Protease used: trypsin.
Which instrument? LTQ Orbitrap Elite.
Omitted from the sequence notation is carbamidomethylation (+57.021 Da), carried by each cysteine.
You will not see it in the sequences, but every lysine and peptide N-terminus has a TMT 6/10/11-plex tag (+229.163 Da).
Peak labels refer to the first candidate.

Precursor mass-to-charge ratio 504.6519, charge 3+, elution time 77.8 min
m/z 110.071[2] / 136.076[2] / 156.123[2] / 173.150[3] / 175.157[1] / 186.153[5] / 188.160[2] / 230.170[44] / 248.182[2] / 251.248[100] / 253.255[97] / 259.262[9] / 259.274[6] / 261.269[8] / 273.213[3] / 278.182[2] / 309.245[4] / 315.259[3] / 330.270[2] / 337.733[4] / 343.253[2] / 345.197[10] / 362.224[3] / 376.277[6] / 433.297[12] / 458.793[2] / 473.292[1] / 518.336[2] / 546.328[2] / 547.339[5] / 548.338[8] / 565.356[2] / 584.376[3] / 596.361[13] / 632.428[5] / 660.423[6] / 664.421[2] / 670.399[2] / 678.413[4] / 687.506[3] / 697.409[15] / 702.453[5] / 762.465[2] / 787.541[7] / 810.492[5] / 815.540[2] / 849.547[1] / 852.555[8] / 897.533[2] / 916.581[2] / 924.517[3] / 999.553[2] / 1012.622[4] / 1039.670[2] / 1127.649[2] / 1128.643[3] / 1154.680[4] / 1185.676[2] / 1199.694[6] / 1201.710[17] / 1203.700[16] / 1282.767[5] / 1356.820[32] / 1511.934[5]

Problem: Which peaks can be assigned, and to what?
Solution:
y1 376.277
y2 433.297
y3 596.361
y4 697.409
y5 810.492
y6++ 584.376
b1 345.197
b2 702.453
b3 815.540
b4 916.581
b4++ 458.793
a3 787.541
p 1511.934
immonium Y 136.076
cleaved tag 230.170

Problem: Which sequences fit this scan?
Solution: DKITYGK (confidence 99%)

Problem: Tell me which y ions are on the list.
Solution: y1, y2, y3, y4, y5 and y6.

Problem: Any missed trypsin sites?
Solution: The missed-cleavage count is 1, with no cut after K2.

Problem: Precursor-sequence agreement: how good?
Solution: Taking 504.6515 as the calculated m/z, the error equals +0.7 ppm.